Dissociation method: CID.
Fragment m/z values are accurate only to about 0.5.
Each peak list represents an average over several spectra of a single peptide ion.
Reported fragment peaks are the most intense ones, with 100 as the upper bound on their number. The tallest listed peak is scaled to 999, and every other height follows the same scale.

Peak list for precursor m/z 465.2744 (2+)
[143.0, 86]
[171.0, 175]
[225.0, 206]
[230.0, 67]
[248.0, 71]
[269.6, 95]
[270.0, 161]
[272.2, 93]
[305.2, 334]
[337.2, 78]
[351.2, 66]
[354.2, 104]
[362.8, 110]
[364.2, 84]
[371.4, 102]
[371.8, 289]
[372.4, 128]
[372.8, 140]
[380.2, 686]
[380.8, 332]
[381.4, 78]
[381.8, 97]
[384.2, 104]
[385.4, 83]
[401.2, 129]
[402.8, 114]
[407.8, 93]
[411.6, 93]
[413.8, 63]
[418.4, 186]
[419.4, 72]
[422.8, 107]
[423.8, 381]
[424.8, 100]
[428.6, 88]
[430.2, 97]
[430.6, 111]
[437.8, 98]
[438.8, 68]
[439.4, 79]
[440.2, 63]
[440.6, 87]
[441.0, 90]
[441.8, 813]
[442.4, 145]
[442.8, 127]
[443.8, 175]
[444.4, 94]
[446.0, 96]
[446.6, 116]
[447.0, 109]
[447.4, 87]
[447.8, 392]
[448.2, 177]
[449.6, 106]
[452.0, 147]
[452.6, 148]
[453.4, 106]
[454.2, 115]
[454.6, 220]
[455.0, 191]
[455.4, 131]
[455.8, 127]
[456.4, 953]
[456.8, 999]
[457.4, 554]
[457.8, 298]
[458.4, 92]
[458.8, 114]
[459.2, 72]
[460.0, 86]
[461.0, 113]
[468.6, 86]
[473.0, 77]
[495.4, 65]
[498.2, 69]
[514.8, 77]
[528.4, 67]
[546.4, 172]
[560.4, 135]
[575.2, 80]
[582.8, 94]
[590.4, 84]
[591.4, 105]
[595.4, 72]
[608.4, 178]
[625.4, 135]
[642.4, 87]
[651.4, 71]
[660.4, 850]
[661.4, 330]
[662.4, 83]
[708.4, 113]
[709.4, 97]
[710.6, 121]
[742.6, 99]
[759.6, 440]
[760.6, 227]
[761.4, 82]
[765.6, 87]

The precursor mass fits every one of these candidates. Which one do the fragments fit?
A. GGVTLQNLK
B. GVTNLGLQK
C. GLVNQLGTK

Best fit: C
Totals of matched b and y ions: 2 for A, 2 for B and 11 for C.

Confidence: 99%
Peaks accounted for: b2 171.0, y2 248.0, y3 305.2, y7++ 380.2, b4 384.2, y4 418.4, y4 isotope 419.4, p-H2O++ 456.4, b5-NH3 495.4, y5-H2O 528.4, y5 546.4, b6-NH3 608.4, b6 625.4, y6 660.4, y6 isotope 661.4, y7 759.6, y7 isotope 760.6